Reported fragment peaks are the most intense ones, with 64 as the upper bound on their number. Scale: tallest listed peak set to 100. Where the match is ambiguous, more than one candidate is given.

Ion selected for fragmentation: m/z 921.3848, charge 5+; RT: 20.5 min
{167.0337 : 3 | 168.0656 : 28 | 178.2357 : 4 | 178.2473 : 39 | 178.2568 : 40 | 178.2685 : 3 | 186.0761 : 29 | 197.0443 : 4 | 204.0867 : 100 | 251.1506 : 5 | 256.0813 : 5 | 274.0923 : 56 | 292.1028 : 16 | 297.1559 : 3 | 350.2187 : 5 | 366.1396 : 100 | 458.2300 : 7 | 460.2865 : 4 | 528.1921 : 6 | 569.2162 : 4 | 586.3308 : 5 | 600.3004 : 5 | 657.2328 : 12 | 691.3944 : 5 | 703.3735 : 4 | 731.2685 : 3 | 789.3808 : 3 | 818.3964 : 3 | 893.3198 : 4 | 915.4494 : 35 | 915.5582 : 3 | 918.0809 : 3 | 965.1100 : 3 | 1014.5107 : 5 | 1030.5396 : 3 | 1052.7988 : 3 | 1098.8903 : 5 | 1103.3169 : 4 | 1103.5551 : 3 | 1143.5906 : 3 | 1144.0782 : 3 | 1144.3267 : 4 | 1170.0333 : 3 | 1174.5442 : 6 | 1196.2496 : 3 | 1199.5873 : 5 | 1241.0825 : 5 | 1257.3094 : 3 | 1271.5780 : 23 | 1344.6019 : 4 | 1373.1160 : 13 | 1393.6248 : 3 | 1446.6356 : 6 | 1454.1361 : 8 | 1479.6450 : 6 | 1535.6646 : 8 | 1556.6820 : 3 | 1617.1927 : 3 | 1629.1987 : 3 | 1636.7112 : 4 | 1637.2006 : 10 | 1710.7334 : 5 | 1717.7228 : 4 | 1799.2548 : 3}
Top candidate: GLTFQQN[Glycan:HexNAc5Hex5Fuc1NeuAc1]ASSMC[Carbamidomethyl]VPDQDTAIR as its M+1 isotope (confidence 90%)
Backbone bonds with an ion: 8 of 20; Precursor neutral mass: 4601.888 Da (M+1 peak)
Fragment matches: y4 = 460.2865; y6 = 703.3735; y7 = 818.3964; y8 = 915.4494; y8^2 = 458.2300; y9 = 1014.5107; y10 = 1174.5442; y13 = 1479.6450; b7 = 789.3808; b15 = 1636.7112; HexNAc-2H2O = 168.0656; HexNAc-H2O = 186.0761; HexNAc = 204.0867; NeuAc-H2O = 274.0923; NeuAc = 292.1028; HexHexNAc = 366.1396; Hex2HexNAc = 528.1921; HexHexNAcNeuAc = 657.2328; Y0^2 = 1170.0333; Y1^2 = 1271.5780; Y1+Fuc^2 = 1344.6019; Y2^2 = 1373.1160; Y3^2 = 1454.1361

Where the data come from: The sample analysed here came from Homo sapiens. Sample details: material: blood plasma IgG; clinical group: healthy control. Digestion was done with trypsin. Spectra from Orbitrap Fusion Lumos, fragmentation method HCD.